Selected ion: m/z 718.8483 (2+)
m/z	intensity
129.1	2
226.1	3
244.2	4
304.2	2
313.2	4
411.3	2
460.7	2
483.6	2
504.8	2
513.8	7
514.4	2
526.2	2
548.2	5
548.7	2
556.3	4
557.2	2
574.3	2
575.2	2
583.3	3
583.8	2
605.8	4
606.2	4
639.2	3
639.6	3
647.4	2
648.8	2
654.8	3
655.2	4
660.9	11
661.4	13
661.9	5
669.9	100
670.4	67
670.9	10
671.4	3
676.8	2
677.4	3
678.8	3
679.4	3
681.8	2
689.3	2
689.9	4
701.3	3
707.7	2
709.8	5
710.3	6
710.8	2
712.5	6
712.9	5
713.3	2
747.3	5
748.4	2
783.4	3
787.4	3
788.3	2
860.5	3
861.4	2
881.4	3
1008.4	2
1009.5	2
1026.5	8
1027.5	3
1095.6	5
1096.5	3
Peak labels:
| m/z | ion |
|---|---|
| 244.2 | y2 +PK |
| 411.3 | y3 +S[Phospho] |
| 526.2 | y4 +D |
| 655.2 | y5 +E |
| 881.4 | y7 +LL |
| 556.3 | b5 |
| 226.1 | y2-H2O |
| 783.4 | y7-H3PO4 |
| 1009.5 | b9-NH3 |
| 1095.6 | b10-H3PO4 |
| 548.2 | b10-H3PO4^2+ |
| 669.9 | precursor-H3PO4^2+ |
| 709.8 | precursor-H2O^2+ |
| 1096.5 | b10-H3PO4 isotope |
Putative peptide: RRAGDLLEDS[Phospho]PK
Estimated confidence: 0.99
Calculated monoisotopic mass: 1435.6821 Da
Mass error: -0.0 ppm
Explained intensity: 37%
Species: Homo sapiens
Residues the ladder does not order: R1-D5, P11-K12

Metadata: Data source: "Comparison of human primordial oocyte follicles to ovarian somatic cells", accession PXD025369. Sample: Homo sapiens. Digestion was done with trypsin. Setup: Orbitrap Eclipse, HCD. Fragment masses are of low resolution, good to about 0.5 m/z.